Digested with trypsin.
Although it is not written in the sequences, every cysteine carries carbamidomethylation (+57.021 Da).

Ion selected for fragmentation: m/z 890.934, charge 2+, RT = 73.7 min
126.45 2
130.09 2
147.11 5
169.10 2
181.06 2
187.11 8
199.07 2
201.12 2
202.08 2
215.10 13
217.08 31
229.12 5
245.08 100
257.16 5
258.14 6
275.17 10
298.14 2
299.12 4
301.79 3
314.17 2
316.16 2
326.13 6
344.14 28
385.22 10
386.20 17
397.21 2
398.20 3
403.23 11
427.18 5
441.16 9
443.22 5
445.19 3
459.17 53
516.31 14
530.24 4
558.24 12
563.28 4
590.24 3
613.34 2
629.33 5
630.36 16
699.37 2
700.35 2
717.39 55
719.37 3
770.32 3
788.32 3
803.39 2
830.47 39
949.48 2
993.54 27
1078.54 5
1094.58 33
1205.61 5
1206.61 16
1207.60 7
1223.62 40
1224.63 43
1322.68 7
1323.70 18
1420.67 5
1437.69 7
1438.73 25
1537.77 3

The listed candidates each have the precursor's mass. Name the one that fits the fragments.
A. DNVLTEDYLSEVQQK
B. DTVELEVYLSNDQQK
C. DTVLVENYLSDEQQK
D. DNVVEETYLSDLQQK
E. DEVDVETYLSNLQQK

Result: E, DEVDVETYLSNLQQK. Totals of matched b and y ions: 3 for A, 5 for B, 4 for C, 5 for D and 16 for E.

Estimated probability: 0.99
Fragment matches:
130.09  y1-NH3
147.11  y1
187.11  internal VD-CO
201.12  internal LS
202.08  internal SN
215.10  internal VD
217.08  a2
229.12  internal EV
245.08  b2
257.16  y2-H2O
258.14  y2-NH3
275.17  y2
314.17  internal VDV
326.13  b3-H2O
344.14  b3
385.22  y3-H2O
386.20  y3-NH3
403.23  y3
441.16  b4-H2O
445.19  internal DVET
459.17  b4
516.31  y4
530.24  a5
558.24  b5
630.36  y5
699.37  y6-H2O
717.39  y6
719.37  y12²⁺
770.32  b7-H2O
830.47  y7
993.54  y8
1094.58  y9
1205.61  y10-H2O
1223.62  y10
1224.63  y10 M+1
1322.68  y11